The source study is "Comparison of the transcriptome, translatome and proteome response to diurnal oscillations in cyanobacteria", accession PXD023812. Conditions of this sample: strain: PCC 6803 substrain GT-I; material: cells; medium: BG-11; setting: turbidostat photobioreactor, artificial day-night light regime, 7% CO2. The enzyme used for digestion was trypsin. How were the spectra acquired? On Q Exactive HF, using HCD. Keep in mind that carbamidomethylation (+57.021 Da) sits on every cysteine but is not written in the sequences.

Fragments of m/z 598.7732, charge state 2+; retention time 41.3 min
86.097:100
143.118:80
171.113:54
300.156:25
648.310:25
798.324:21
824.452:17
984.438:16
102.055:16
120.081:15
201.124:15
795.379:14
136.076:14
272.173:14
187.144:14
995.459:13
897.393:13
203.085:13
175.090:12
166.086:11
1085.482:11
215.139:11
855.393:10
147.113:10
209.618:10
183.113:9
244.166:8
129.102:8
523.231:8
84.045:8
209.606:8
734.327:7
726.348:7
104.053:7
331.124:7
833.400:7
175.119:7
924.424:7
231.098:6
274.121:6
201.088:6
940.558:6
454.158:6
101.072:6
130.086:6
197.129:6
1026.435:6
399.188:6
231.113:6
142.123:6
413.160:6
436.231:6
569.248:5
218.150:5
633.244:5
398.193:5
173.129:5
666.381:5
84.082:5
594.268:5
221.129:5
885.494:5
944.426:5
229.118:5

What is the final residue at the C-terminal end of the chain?
Phenylalanine, F.

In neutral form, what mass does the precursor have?
Evaluating 2 × (m/z − 1.00728) gives 1195.532 Da.

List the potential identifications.
- GLEVGM[+15.9949]AHGYF - 0.99

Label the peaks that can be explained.
84.045 (immonium E-H2O), 86.097 (immonium L/I), 102.055 (immonium E), 104.053 (immonium M), 120.081 (immonium F), 136.076 (immonium Y), 143.118 (a2), 166.086 (y1), 171.113 (b2), 201.124 (internal EV-CO), 229.118 (internal EV), 300.156 (b3), 413.160 (internal GM[+15.9949]AH), 523.231 (y4), 594.268 (y5), 734.327 (y7-CH4SO), 798.324 (y7), 833.400 (y8-CH4SO), 897.393 (y8), 1026.435 (y9)

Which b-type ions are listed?
b2 and b3.